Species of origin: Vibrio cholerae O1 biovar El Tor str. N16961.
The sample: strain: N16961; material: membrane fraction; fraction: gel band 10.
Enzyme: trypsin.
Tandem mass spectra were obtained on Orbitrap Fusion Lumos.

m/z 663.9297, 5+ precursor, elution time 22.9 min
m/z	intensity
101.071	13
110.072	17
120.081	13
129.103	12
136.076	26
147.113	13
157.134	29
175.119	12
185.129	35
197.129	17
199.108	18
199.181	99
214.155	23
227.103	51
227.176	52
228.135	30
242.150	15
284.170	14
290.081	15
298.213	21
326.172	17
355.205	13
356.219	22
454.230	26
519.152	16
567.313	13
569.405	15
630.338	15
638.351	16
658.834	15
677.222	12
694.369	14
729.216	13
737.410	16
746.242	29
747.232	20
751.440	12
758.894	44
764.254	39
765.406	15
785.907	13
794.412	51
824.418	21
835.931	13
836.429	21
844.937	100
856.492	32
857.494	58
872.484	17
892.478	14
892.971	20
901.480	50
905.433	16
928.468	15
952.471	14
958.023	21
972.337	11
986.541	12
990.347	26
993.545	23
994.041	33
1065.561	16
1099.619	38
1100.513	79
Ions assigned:
m/z 101.07: Imm-Q
m/z 110.07: Imm-H
m/z 120.08: Imm-F
m/z 129.10: y1-H2O
m/z 147.11: y1
m/z 157.13: int(IA-CO)
m/z 185.13: int(IA)
m/z 199.11: int(PE-CO)
m/z 199.18: int(LL-CO)
m/z 214.16: int(QI-CO)
m/z 227.10: int(PE)
m/z 227.18: int(LL)
m/z 228.14: int(VQ)
m/z 242.15: int(QI)
m/z 284.17: y2
m/z 290.08: b2
m/z 298.21: int(IAL)
m/z 326.17: int(PEV)
m/z 454.23: int(PEVQ)
m/z 519.15: b4
m/z 567.31: int(PEVQI)
m/z 630.34: y5
m/z 638.35: int(PEVQIA)
m/z 658.83: y11²⁺
m/z 677.22: b6
m/z 746.24: b7-H2O
m/z 747.23: b7-NH3
m/z 758.89: y13²⁺
m/z 764.25: b7
m/z 794.41: y14²⁺
m/z 824.42: y7
m/z 835.93: y15-H2O²⁺
m/z 836.43: y15-NH3²⁺
m/z 844.94: y15²⁺
m/z 892.48: y16-H2O²⁺
m/z 892.97: y16-NH3²⁺
m/z 901.48: y16²⁺
m/z 952.47: y8
m/z 958.02: y17²⁺
m/z 972.34: b9-H2O
m/z 990.35: b9
m/z 993.55: y18²⁺
m/z 994.04: y18²⁺+i
m/z 1065.56: y9
Assignment: C[Carbamidomethyl]ENDTGSPEVQIALLTASINHLQGHFQAHK
ID confidence: 99%
Competing matches: none
Mass error: +0.6 ppm; Share of listed intensity explained: 72%; Bonds covered: 18 of 29; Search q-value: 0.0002; Protein's organism: Vibrio cholerae; Observed mass: 3314.612 Da; Residues whose order the peaks leave open: C1-E2, N3-D4, T5-G6, P8-E9, V10-I12, S18-I19, N20-H21, G24-H25, F26-A28